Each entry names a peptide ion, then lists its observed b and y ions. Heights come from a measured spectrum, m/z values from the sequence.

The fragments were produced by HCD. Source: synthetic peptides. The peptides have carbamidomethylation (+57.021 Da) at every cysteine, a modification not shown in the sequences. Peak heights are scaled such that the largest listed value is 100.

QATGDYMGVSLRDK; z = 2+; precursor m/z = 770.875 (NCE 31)
147.113: 16.8 "y1"
200.103: 25.4 "b2"
262.140: 4.1 "y2"
301.151: 10.5 "b3"
418.241: 9.5 "y3"
453.247: 3.6 "y8^2+"
473.199: 7.2 "b5"
531.325: 10.0 "y4"
534.779: 17.5 "y9^2+"
592.292: 3.8 "y10^2+"
618.357: 58.1 "y5"
620.803: 10.3 "y11^2+"
640.309: 3.4 "b12^2+"
671.327: 30.1 "y12^2+"
697.822: 22.6 "b13^2+"
706.846: 9.9 "y13^2+"
717.425: 14.1 "y6"
774.447: 100.0 "y7"
905.487: 53.6 "y8"
1068.551: 55.7 "y9"
1183.578: 13.2 "y10"
1240.599: 33.9 "y11"
1341.647: 43.5 "y12"
1394.637: 2.9 "b13"
1412.684: 7.1 "y13"

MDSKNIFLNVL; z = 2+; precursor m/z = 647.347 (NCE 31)
132.102: 17.6 "y1"
231.170: 71.2 "y2"
247.075: 50.5 "b2"
334.107: 7.3 "b3"
345.168: 1.3 "b6^2+"
345.213: 9.2 "y3"
418.702: 22.1 "b7^2+"
458.297: 4.7 "y4"
462.202: 10.7 "b4"
475.244: 24.6 "b8^2+"
532.266: 38.6 "b9^2+"
576.245: 24.2 "b5"
581.800: 32.1 "b10^2+"
689.329: 72.3 "b6"
836.397: 100.0 "b7"
949.481: 84.0 "b8"
1063.524: 98.8 "b9"
1162.593: 11.0 "b10"

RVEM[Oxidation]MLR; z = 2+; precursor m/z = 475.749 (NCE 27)
175.119: 100.0 "y1"
332.151: 36.3 "b5^2+"
385.219: 53.0 "b3"
566.279: 41.5 "y4"
663.295: 56.3 "b5"
695.321: 23.9 "y5"
776.379: 62.5 "b6"
794.390: 56.2 "y6"

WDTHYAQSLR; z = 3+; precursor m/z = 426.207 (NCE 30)
175.119: 36.1 "y1"
288.203: 14.3 "y2"
375.235: 39.4 "y3"
437.730: 41.2 "y7^2+"
488.254: 14.5 "y8^2+"
503.294: 54.5 "y4"
545.767: 39.8 "y9^2+"
574.331: 100.0 "y5"
737.394: 86.2 "y6"
774.321: 2.8 "b6"
874.453: 9.3 "y7"

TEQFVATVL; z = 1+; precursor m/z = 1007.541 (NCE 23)
359.156: 16.3 "b3"
502.324: 12.4 "y5"
506.225: 46.0 "b4"
605.293: 100.0 "b5"
676.330: 87.6 "b6"
777.378: 95.9 "b7"
876.446: 85.6 "b8"